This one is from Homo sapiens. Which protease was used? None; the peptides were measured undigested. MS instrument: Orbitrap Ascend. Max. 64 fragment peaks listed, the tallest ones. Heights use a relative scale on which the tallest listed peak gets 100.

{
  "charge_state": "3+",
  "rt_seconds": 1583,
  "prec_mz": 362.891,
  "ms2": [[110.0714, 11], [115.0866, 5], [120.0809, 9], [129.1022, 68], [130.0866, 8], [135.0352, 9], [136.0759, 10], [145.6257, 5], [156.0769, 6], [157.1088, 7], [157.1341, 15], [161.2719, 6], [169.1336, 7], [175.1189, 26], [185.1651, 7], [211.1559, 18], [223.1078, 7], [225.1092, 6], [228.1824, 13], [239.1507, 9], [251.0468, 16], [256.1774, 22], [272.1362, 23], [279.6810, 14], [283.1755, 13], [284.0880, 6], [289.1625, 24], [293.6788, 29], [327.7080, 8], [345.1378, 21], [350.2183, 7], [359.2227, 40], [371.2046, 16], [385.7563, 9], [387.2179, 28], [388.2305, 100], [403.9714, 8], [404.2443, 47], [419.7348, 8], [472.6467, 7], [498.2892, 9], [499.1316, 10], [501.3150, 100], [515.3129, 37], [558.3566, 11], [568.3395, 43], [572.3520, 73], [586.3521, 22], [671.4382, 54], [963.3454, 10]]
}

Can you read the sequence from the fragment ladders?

The precursor ion (m/z 362.891, charge 3+) has a neutral mass of 1085.651 Da.

y ions, from the C-terminus, starting at water plus a proton (19.018):
y1 175.1189: +156.1011 = R
y2 289.1625: +114.0436 = N
y3 388.2305: +99.0680 = V
y4 501.3150: +113.0845 = L/I
y5 572.3520: +71.0370 = A
Delta mass, final y ion to intact peptide (MH+): 514.31 = an unresolved gap

The b ladder begins at 1.007 (a proton) and is read from the N-terminus:
b2 256.1774: +255.1701 = possibly R + V (order not shown)
b3 387.2179: +131.0405 = M
b4 515.3129: +128.0950 = K
b5 586.3521: +71.0392 = A

These steps get as far as [255.1701 Da]MKALVNR, leaving the gaps open. L is written for L/I.

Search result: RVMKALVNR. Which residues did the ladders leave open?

255.1701 = RV (calculated 255.170)
The peptide's calculated mass is 1085.649 Da.

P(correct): 99%
What each peak is: y1 175.1189; y2 289.1625; y3 388.2305; y4 501.3150; y5 572.3520; b2 256.1774; b3 387.2179; b4 515.3129; b5 586.3521; b5 2+ 293.6788; b6 2+ 350.2183; y1-H2O 157.1088; y2-NH3 272.1362; y3-NH3 371.2046; b2-NH3 239.1507; b2-NH3 2+ 120.0809; b4-NH3 498.2892; b5-H2O 568.3395; a2 228.1824; a3 359.2227; a5 558.3566